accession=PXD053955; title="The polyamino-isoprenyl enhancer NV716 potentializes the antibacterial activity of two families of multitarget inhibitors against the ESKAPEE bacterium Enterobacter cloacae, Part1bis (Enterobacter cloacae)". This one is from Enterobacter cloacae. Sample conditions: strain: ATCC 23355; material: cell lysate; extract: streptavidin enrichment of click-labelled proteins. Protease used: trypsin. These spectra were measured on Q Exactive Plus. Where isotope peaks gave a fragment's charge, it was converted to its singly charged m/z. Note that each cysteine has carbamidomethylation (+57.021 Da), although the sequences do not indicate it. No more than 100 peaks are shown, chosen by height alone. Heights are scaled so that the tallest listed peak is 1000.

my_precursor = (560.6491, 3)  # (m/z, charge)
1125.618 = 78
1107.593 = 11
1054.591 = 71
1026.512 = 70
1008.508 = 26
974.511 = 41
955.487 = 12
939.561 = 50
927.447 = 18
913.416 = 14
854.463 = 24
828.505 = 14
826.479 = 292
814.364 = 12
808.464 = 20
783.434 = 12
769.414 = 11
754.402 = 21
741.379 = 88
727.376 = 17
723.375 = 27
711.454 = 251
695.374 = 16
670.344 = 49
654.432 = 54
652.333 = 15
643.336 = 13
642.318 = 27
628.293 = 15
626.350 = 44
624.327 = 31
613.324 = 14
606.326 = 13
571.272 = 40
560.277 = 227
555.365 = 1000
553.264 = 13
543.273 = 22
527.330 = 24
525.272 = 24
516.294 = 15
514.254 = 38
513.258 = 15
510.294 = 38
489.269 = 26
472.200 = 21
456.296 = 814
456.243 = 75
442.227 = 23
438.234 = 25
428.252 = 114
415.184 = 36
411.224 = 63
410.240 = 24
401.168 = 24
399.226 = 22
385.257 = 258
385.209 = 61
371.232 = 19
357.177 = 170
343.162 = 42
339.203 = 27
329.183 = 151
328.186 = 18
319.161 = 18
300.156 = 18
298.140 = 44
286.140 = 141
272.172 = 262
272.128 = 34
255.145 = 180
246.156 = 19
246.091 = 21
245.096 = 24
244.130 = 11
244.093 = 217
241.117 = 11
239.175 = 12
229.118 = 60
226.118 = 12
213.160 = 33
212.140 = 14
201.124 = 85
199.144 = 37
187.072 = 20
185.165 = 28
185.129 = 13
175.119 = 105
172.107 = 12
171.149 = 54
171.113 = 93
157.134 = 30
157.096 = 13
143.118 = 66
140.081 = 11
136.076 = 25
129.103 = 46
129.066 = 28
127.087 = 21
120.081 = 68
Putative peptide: AGDLVVADIDGVVAIPR
Confidence in the match: 99%
Also possible: none
PTMs: none; Molecular formula: C74H126N20O24; Calculated mass: 1678.9254 Da; Precursor error: +0.1 ppm; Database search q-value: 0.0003; Organism: Enterobacter cloacae; Order not fixed by the main ion series: A1-G2
Interpreted peaks:
  175.119 y1
  272.172 y2
  385.257 y3
  456.296 y4
  555.365 y5
  654.432 y6
  711.454 y7
  826.479 y8
  939.561 y9
  1054.591 y10
  1125.618 y11
  129.066 b2
  244.093 b3
  357.177 b4
  456.243 b5
  626.350 b7
  741.379 b8
  854.463 b9
  1026.512 b11
  255.145 y2-17
  808.464 y8-18
  438.234 b5-18
  723.375 b8-18
  1008.508 b11-18
  329.183 a4
  428.252 a5
  129.103 internal GV-28
  143.118 internal VA-28
  157.096 internal GV
  157.134 internal AI-28
  171.113 internal VA
  171.149 internal VV-28
  185.129 internal AI
  185.165 internal LV-28
  187.072 internal AD
  199.144 internal VV
  201.124 internal DL-28
  213.160 internal LV
  229.118 internal DL
  286.140 internal GDL
  300.156 internal ADI
  328.186 internal DLV
  385.209 internal GDLV
  399.226 internal VADI
  401.168 internal DIDG
  415.184 internal ADID
  245.096 b3 isotope